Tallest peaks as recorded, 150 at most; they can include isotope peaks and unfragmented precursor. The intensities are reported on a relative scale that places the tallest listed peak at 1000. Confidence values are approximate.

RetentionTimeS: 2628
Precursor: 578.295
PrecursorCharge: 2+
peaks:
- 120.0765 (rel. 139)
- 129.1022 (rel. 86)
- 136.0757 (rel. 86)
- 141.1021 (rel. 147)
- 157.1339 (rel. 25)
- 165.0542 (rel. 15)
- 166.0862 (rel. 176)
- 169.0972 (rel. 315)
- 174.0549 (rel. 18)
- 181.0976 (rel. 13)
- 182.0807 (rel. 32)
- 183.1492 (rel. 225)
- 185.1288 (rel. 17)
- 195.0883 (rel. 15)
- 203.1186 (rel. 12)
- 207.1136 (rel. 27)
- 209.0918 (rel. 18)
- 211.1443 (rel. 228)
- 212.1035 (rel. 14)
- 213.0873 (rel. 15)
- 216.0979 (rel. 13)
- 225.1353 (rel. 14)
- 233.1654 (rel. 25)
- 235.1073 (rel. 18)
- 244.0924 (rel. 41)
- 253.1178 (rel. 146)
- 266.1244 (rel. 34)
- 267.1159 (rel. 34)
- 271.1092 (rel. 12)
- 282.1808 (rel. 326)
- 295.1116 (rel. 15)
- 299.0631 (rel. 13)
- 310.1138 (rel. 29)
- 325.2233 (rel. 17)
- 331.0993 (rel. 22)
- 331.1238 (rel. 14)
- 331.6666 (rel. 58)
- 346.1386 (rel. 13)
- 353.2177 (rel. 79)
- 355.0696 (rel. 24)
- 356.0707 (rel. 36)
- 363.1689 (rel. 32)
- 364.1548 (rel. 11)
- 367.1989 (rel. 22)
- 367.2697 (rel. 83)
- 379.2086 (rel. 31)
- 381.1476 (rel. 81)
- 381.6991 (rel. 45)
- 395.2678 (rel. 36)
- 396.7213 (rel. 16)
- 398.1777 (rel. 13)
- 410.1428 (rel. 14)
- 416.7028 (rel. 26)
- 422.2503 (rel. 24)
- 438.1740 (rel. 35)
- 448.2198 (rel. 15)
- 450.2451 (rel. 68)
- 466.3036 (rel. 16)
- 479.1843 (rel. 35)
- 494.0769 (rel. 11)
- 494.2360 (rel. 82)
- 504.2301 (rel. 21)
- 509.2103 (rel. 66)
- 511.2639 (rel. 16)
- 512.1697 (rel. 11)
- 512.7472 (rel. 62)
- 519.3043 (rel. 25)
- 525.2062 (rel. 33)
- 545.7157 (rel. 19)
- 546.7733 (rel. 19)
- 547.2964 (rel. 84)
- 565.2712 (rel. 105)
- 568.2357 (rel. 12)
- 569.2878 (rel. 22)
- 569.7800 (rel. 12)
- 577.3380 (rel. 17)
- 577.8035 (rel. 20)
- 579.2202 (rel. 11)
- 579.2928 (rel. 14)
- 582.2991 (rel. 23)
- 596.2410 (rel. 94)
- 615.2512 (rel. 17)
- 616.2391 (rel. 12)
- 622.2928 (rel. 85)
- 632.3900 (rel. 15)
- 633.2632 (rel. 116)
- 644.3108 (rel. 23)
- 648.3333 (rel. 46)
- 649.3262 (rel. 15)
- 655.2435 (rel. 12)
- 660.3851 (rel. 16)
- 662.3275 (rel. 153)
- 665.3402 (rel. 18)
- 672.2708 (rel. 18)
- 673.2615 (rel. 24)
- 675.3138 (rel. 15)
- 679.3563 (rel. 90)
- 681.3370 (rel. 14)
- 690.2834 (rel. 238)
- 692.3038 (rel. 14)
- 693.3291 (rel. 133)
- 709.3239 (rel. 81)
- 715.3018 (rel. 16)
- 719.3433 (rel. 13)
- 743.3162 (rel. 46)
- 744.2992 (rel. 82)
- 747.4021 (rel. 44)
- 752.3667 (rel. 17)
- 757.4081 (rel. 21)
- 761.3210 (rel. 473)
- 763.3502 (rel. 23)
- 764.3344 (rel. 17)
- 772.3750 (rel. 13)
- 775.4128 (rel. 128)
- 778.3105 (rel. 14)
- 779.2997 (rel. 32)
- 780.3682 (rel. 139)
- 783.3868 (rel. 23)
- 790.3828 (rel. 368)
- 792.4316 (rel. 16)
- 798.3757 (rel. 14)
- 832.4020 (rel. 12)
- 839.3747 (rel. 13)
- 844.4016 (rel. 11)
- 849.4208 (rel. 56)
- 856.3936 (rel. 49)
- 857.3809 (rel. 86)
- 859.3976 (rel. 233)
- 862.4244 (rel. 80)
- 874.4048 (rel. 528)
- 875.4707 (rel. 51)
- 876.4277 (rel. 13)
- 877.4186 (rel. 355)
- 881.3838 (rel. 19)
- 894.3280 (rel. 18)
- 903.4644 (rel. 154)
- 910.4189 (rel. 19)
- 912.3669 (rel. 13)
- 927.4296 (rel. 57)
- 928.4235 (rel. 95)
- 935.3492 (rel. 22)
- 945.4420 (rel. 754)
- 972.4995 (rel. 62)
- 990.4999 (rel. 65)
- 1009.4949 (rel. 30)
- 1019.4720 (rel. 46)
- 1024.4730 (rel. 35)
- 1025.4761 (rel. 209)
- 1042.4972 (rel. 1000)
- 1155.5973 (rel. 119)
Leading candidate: LPALAGHDQSF [99%]
Elemental formula: C52H78N14O16
Intensity explained: 60%
Bond coverage: 10 of 10
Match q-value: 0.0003
Measured neutral mass: 1154.575 Da
Order not shown by the fragments: none
Assigned peaks:
  166.0862 y1
  253.1178 y2
  633.2632 y5
  690.2834 y6
  761.3210 y7
  874.4048 y8
  945.4420 y9
  1042.4972 y10
  211.1443 b2
  282.1808 b3
  395.2678 b4
  466.3036 b5
  660.3851 b7
  775.4128 b8
  903.4644 b9
  990.4999 b10
  235.1073 y2-H2O
  363.1689 y3-H2O
  615.2512 y5-H2O
  616.2391 y5-NH3
  672.2708 y6-H2O
  673.2615 y6-NH3
  743.3162 y7-H2O
  744.2992 y7-NH3
  856.3936 y8-H2O
  857.3809 y8-NH3
  927.4296 y9-H2O
  928.4235 y9-NH3
  1025.4761 y10-NH3
  512.7472 y10-H2O(2+)
  183.1492 a2
  367.2697 a4
  632.3900 a7
  875.4707 a9
  569.2878 prec-H2O(2+)
  569.7800 prec-NH3(2+)
  141.1021 int. PA-CO
  157.1339 int. AL-CO
  169.0972 int. PA
  185.1288 int. AL
  195.0883 int. GH
  216.0979 int. QS
  244.0924 int. DQ
  266.1244 int. AGH
  310.1138 int. GHD
  331.1238 int. DQS
  353.2177 int. PALA
  379.2086 int. LAGH
  438.1740 int. GHDQ
  547.2964 int. PALAGH

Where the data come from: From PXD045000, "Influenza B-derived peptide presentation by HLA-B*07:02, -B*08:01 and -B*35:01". The material is from Homo sapiens. Recorded for this sample: strain: C1R.B*35:01; material: B-lymphoblastoid cells; genotype: transfected with HLA-B*35:01; treatment: uninfected; extract: HLA class I peptides immunopurified with W6/32 antibody; fraction: pool 8. Measurement was carried out with no protease digestion. The peptides were measured on Q Exactive.